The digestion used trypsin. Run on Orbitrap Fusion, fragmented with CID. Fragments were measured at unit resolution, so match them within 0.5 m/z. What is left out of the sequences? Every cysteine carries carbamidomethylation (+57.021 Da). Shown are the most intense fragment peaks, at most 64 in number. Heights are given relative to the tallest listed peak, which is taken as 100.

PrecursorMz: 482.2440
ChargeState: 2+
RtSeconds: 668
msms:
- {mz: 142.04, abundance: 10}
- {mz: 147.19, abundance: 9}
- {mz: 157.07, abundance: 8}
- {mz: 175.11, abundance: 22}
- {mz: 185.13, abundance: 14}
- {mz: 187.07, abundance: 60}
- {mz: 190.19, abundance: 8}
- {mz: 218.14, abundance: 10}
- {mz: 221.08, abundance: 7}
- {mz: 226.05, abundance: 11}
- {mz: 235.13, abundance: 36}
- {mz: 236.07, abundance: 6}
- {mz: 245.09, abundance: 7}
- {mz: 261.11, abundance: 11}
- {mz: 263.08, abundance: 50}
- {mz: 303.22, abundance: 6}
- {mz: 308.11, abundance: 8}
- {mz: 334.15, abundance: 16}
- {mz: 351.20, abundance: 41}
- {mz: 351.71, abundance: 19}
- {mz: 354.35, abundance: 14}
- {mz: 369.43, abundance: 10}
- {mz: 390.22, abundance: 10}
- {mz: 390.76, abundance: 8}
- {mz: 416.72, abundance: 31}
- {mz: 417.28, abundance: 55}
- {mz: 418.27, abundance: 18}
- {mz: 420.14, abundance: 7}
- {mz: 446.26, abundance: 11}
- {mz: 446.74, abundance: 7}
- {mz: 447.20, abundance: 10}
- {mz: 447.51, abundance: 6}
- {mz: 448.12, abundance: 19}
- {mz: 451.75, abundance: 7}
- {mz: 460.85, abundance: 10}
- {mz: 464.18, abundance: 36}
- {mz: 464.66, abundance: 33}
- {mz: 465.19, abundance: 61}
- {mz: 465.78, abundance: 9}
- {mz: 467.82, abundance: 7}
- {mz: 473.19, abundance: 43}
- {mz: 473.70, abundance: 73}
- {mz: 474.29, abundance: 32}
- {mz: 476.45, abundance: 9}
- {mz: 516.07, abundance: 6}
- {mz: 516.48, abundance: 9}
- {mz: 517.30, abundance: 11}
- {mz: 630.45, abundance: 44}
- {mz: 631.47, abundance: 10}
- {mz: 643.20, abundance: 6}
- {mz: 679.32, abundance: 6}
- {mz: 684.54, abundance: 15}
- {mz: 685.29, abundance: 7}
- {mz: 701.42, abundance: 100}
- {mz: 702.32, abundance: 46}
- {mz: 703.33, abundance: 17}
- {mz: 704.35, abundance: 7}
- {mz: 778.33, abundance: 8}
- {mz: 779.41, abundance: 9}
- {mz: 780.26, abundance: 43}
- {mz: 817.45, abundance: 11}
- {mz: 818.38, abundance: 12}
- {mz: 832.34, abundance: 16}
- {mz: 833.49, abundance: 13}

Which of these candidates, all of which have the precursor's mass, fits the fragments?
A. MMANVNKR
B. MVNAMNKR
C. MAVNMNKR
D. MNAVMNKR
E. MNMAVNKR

MMANVNKR, labeled A. Matched fragment ions of the b and y series: 12 for A, 5 for B, 5 for C, 5 for D and 7 for E.

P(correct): 99%
Labelled peaks: 175.11 is y1+, 303.22 is y2+, 417.28 is y3+, 516.48 is y4+, 630.45 is y5+, 701.42 is y6+, 351.20 is y6++, 832.34 is y7+, 416.72 is y7++, 263.08 is b2+, 334.15 is b3+, 448.12 is b4+, 157.07 is y1-H2O+, 245.09 is b2-H2O+, 643.20 is b6-H2O+, 235.13 is a2+, 420.14 is a4+, 473.70 is precursor-H2O++, 418.27 is y3+ iso1, 631.47 is y5+ iso1, 702.32 is y6+ iso1